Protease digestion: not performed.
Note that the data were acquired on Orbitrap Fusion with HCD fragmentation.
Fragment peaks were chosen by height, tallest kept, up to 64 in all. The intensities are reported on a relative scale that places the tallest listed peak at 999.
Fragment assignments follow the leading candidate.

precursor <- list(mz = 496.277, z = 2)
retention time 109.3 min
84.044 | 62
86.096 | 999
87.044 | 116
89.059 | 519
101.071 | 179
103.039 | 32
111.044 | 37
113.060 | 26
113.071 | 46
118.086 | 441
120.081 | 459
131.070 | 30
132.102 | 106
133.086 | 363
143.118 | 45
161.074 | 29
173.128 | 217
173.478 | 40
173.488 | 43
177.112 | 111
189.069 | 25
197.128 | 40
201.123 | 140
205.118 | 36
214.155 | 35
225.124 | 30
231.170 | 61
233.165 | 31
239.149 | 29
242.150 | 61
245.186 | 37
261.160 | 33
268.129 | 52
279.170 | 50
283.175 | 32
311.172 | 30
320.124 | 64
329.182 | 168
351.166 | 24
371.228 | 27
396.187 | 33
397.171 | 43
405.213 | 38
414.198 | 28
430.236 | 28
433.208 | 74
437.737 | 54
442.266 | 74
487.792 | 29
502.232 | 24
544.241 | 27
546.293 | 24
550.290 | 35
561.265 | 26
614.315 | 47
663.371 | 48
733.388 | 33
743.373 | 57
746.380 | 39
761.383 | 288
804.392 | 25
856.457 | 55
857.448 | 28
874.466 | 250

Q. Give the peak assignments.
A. 118.086 (y1), 231.170 (y2), 550.290 (y5), 663.371 (y6), 201.123 (b2), 329.182 (b3), 442.266 (b4), 614.315 (b6), 761.383 (b7), 874.466 (b8), 311.172 (b3-H2O), 743.373 (b7-H2O), 856.457 (b8-H2O), 857.448 (b8-NH3), 173.128 (a2), 733.388 (a7), 214.155 (internal LQ-CO), 233.165 (internal FL-CO), 242.150 (internal LQ), 261.160 (internal FL), 320.124 (internal GDF), 414.198 (internal QIGD), 433.208 (internal IGDF), 84.044 (Q-NH3 immonium), 86.096 (L/I immonium), 101.071 (Q immonium), 120.081 (F immonium)

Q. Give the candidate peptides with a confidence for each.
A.
1. SLQIGDFLV | 99%

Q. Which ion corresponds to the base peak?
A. The peak at m/z 86.096 is assigned to L/I immonium, which represents the immonium ion of leucine or isoleucine.

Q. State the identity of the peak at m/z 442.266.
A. m/z 442.266, ion b4, the first 4 residues (SLQI), charge 1+.

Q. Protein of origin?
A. Histidine--tRNA ligase, cytoplasmic (HARS1, P12081), residues 201 to 209.

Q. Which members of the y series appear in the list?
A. y1, y2, y5 and y6.